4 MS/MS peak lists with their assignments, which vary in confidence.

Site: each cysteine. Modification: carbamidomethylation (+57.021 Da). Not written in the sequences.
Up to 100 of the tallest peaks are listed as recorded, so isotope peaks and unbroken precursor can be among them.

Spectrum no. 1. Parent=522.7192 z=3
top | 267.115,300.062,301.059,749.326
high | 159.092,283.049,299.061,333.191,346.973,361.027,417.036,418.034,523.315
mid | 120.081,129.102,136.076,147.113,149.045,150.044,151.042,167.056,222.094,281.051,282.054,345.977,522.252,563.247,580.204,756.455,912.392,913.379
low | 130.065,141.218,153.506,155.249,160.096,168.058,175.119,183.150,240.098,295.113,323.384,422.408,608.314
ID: none found

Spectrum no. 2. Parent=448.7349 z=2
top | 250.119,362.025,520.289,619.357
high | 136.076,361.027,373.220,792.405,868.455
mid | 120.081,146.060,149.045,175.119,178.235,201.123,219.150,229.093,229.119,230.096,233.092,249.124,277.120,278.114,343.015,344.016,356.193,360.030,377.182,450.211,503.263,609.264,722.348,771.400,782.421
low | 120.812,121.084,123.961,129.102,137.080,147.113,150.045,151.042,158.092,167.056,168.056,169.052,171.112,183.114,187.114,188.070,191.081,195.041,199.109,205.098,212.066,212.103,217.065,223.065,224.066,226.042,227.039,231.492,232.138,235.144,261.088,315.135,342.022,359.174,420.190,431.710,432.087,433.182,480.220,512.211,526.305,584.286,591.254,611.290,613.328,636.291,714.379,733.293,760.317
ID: NYVFPTR - 80%; alternatively none of these - 20%
Explained peaks: {"120.08": "imm(F)", "121.08": "imm(F) isotope", "136.08": "imm(Y)", "137.08": "imm(Y) isotope", "158.09": "y1-NH3", "171.11": "internal-PT-CO", "175.12": "y1", "199.11": "internal-PT", "250.12": "a2", "261.09": "b2-NH3", "278.11": "b2", "356.19": "y3-NH3", "359.17": "b3-H2O", "373.22": "y3", "377.18": "b3", "503.26": "y4-NH3", "520.29": "y4", "619.36": "y5", "722.35": "b6", "782.42": "y6"}

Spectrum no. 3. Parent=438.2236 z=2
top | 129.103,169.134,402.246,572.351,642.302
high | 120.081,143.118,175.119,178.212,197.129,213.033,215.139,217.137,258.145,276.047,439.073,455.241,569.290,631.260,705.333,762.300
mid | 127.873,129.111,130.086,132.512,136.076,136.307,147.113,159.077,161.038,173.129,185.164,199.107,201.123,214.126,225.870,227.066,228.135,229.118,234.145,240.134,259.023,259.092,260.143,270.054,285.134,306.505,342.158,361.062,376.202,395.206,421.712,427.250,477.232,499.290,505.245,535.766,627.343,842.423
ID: no confident match

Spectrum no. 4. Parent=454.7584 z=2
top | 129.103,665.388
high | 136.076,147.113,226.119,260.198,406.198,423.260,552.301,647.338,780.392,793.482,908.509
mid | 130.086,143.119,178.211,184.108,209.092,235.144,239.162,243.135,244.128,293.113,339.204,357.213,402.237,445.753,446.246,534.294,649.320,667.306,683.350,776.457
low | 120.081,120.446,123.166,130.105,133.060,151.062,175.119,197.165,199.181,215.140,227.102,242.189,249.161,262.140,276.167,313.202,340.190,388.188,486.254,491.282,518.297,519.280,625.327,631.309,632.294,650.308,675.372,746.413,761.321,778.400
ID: DKIEYLK - 95%
Elemental formula: C42H69N9O13
Bond coverage: 6 of 6
Explained peaks: {"129.10": "y1-H2O", "130.09": "y1-NH3", "130.11": "y1-H2O isotope", "136.08": "imm(Y)", "147.11": "y1", "215.14": "internal-IE-CO", "226.12": "b2-H2O", "227.10": "b2-NH3", "243.14": "internal-IE", "244.13": "b2", "260.20": "y2", "293.11": "internal-EY", "339.20": "b3-H2O", "340.19": "b3-NH3", "357.21": "b3", "388.19": "internal-IEY-H2O", "406.20": "internal-IEY", "423.26": "y3", "445.75": "parent-H2O 2+", "446.25": "parent-NH3 2+", "486.25": "b4", "519.28": "internal-IEYL", "534.29": "y4-H2O", "552.30": "y4", "631.31": "b5-H2O", "632.29": "b5-NH3", "649.32": "b5", "665.39": "y5", "776.46": "y6-NH3", "793.48": "y6", "908.51": "parent"}

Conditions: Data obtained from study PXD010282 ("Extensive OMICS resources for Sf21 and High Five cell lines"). The study's record names Spodoptera frugiperda and Trichoplusia ni. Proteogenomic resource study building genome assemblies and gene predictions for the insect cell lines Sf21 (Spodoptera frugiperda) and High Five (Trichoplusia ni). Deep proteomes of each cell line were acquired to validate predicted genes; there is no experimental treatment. The protease here was trypsin. Multiply charged fragments may be listed at their singly charged m/z, since the data were charge-deconvoluted.